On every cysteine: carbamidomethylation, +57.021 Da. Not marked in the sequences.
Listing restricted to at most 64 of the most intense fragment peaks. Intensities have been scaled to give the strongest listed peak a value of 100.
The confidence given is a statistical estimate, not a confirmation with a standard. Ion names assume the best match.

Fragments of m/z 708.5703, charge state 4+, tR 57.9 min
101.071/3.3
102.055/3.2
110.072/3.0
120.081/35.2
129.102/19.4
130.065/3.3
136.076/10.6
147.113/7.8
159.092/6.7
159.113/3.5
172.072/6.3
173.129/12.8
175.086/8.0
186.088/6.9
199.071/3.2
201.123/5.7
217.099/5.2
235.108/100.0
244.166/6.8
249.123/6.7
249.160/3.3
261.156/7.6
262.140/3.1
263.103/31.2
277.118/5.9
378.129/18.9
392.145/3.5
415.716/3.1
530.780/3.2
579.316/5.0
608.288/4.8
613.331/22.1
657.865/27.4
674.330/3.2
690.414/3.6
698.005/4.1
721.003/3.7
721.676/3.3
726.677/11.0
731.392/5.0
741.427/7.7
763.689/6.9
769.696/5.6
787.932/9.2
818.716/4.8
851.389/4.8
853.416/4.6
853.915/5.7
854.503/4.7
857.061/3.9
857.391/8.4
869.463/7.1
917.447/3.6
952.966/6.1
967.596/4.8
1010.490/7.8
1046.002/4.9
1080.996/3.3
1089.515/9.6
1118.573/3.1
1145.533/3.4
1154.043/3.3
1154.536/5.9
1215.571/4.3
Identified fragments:
| m/z | ion |
|---|---|
| 147.113 | y1+ |
| 261.156 | y2+ |
| 674.330 | y5+ |
| 415.716 | y6++ |
| 853.416 | y13++ |
| 917.447 | y14++ |
| 952.966 | y15++ |
| 1010.490 | y16++ |
| 1046.002 | y17++ |
| 1089.515 | y18++ |
| 726.677 | y18+++ |
| 1154.043 | y19++ |
| 769.696 | y19+++ |
| 818.716 | y20+++ |
| 857.061 | y21+++ |
| 263.103 | b2+ |
| 378.129 | b3+ |
| 129.102 | y1-H2O+ |
| 1080.996 | y18-NH3++ |
| 1145.533 | y19-NH3++ |
| 235.108 | a2+ |
| 249.123 | internal FE-CO |
| 277.118 | internal FE |
| 392.145 | internal DFE |
| 101.071 | immonium Q |
| 102.055 | immonium E |
| 110.072 | immonium H |
| 120.081 | immonium F |
| 853.915 | y13++ 13C |
| 857.391 | y21+++ 13C |
| 1154.536 | y19++ 13C |
Top candidate: DFDFESAN(+0.98)AQFNKEEIDREFHNK [secure]
Modifications: deamidation on N8
Formula: C124H175N33O44
Share of listed intensity explained: 61%
Backbone bonds with an ion: 13 of 22
Organism: Homo sapiens

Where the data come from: The sample under study is from Homo sapiens. Recorded for this sample: tag: FLAG. Peptides were generated by digestion with trypsin. Precursors were fragmented using HCD.